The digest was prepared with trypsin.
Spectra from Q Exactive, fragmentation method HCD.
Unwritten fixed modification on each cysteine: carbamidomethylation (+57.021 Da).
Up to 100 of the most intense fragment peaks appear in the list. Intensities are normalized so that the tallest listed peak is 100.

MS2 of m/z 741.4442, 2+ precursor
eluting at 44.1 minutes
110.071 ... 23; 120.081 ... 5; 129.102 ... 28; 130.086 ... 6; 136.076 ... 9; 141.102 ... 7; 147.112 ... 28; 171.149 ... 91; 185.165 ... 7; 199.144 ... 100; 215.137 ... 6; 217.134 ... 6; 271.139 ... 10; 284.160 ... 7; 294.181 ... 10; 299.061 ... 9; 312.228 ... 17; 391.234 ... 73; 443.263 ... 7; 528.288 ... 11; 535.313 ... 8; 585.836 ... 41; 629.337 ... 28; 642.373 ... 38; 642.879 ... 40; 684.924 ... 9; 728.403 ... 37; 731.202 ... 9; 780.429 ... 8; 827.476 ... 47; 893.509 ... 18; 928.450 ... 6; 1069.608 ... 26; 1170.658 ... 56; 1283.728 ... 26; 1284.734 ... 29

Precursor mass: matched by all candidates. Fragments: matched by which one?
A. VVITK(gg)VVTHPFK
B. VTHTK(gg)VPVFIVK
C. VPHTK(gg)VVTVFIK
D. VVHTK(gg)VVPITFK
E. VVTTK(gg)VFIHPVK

Answer: A
The b and y ion matches total 15 for A, 2 for B, 1 for C, 5 for D and 4 for E.

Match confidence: secure, 99%
Peak identities: immonium H at 110.071, immonium F at 120.081, y1-H2O at 129.102, y1-NH3 at 130.086, y1 at 147.112, a2 at 171.149, b2 at 199.144, internal-IT at 215.137, y2 at 294.181, b3 at 312.228, y3 at 391.234, internal-TK(gg)V at 443.263, y4 at 528.288, y8++ at 535.313, y9++ at 585.836, y5 at 629.337, y10++ at 642.373, y10++ isotope at 642.879, y6 at 728.403, y7 at 827.476, y8 at 1069.608, y9 at 1170.658, y10 at 1283.728, y10 isotope at 1284.734